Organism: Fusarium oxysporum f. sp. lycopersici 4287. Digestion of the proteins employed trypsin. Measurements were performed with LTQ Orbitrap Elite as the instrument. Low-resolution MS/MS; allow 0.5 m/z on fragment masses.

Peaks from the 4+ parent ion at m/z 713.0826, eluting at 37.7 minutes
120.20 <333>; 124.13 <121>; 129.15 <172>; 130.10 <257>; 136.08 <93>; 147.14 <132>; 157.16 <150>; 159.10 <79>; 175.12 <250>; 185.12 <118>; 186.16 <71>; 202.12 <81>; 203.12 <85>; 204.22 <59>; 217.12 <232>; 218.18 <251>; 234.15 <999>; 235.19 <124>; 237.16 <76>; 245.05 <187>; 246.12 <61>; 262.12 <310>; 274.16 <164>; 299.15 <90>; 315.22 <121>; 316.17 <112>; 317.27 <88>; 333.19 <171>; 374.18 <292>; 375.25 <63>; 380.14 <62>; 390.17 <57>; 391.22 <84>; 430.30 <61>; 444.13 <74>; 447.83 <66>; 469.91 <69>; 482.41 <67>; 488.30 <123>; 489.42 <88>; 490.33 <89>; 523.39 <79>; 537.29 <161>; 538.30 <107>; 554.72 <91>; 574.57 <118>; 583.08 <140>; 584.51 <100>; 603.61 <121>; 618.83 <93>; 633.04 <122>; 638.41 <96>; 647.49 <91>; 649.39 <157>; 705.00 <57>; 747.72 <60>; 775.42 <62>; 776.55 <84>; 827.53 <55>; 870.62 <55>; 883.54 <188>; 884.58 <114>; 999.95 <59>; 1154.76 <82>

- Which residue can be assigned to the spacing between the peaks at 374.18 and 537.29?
  It works out to 163.11, which fits tyrosine (Y) (residue mass 163.06).

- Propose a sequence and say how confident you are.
  NFAGGSDSDGQGHGTHVAGTIGSTTYGVAK
Confidence: 99%
Other candidates: none close

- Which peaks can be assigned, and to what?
    120.20 imm. F
  129.15 y1-H2O
  130.10 y1-NH3
  136.08 imm. Y
  147.14 y1
  159.10 y3(2+)
  218.18 y2
  234.15 a2
  245.05 b2-NH3
  262.12 b2
  299.15 y3-H2O
  315.22 b3-H2O
  317.27 y3
  333.19 b3
  374.18 y4
  375.25 y4 M+1
  390.17 b4
  430.30 b5-NH3
  488.30 y15(3+)
  537.29 y5
  618.83 b20(3+)
  638.41 y6
  649.39 b7
  883.54 y9
  884.58 y9 M+1
  999.95 y21(2+)
  1154.76 y12